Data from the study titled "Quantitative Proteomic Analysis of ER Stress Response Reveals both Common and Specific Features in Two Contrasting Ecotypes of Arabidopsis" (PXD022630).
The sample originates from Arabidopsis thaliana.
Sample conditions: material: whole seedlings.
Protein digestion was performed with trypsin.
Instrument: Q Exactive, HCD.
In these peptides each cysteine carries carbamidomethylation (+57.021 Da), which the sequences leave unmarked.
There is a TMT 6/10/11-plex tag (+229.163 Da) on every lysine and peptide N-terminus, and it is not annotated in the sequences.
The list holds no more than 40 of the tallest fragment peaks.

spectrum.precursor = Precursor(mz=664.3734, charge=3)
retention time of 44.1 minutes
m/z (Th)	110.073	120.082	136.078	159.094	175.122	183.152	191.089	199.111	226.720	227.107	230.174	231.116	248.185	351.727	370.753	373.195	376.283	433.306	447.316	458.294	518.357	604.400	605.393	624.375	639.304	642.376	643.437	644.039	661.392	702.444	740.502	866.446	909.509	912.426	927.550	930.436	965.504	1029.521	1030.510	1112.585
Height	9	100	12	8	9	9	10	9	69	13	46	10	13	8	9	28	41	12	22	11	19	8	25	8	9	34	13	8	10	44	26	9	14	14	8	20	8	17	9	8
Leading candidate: FM(+15.99)DFGSVFLPSAAK (99%)
Modified residues: oxidation on M2
Mass error: +17.3 ppm
Intensity explained: 53%
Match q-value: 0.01
Assignments: imm F (120.08); tag ion (230.17); y5 2+ (351.73); y1 (376.28); y2 (447.32); y3 (518.36); y4 (605.39); b3 (639.30); y5 (702.44); b6-CH4SO (866.45); b6-H2O (912.43); b6 (930.44); b7-CH4SO (965.50); b7 (1029.52); b7 iso1 (1030.51); b8-CH4SO (1112.59)